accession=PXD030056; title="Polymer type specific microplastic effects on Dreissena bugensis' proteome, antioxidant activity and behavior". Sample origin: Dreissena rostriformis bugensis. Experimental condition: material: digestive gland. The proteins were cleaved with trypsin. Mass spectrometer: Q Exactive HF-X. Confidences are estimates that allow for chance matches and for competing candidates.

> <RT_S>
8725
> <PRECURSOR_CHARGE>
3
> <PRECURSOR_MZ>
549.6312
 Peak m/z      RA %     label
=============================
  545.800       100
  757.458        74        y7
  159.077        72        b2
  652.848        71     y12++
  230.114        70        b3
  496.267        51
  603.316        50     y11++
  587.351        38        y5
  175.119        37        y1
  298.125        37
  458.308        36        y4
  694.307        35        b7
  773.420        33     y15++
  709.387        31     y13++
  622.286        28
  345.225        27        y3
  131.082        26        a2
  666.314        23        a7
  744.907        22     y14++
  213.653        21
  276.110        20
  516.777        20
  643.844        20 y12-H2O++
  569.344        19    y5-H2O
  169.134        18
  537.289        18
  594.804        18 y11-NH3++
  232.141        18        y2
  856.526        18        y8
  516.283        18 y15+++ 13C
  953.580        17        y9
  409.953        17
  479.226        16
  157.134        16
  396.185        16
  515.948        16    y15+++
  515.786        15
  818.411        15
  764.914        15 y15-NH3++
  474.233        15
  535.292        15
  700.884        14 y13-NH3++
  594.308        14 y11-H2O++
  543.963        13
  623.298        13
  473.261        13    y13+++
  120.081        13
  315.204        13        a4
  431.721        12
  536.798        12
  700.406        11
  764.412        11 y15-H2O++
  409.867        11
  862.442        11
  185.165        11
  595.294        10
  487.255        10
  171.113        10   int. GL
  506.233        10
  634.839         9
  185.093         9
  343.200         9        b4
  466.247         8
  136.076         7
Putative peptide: TGAIVDVPVGLELLGR, carrying a calcium ion in place of two protons (+37.947 Da) at an undetermined site (strong)
From protein: ATPase F1/V1/A1 complex alpha/beta subunit N-terminal domain-containing protein (DPMN_112924, A0A9D4KHA9)